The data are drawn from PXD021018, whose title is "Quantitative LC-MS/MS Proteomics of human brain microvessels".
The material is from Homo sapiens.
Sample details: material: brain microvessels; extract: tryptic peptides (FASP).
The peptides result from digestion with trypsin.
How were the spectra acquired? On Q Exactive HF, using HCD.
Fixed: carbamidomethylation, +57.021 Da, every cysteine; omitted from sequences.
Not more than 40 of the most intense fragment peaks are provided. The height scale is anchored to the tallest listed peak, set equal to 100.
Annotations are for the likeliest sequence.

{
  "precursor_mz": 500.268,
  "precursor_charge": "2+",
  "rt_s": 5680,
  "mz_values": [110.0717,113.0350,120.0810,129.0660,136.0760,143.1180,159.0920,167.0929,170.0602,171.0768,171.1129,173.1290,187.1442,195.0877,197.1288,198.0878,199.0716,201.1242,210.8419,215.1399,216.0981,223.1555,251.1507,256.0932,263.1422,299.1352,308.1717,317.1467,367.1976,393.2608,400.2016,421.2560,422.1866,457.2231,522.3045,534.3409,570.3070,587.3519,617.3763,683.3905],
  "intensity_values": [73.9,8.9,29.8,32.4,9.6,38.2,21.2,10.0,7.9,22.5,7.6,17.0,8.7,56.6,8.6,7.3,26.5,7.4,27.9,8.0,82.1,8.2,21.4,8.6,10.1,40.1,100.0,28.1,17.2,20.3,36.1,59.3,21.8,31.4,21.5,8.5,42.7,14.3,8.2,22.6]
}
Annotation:
mz,ion
308.1717,int LGH
216.0981,b(2)
110.0717,immonium H
421.2560,int LLGH
570.3070,y(5)
299.1352,b(3)-H2O
400.2016,y(3)
457.2231,y(4)
317.1467,b(3)
199.0716,b(2)-NH3
683.3905,y(6)
263.1422,y(2)
198.0878,b(2)-H2O
Ranked matches:
* TNTLLGHLM, 99%
Mods: none
Elemental formula: C43H74N12O13S
Theoretical neutral mass: 998.5219 Da
Share of listed intensity explained: 54%
Cleavages seen: 6 of 8
Protein: Laminin subunit alpha-5 (LAMA5, O15230)
Protein's organism: Homo sapiens
Neutral mass: 998.521 Da
Order taken from the database: T1-N2, L8-M9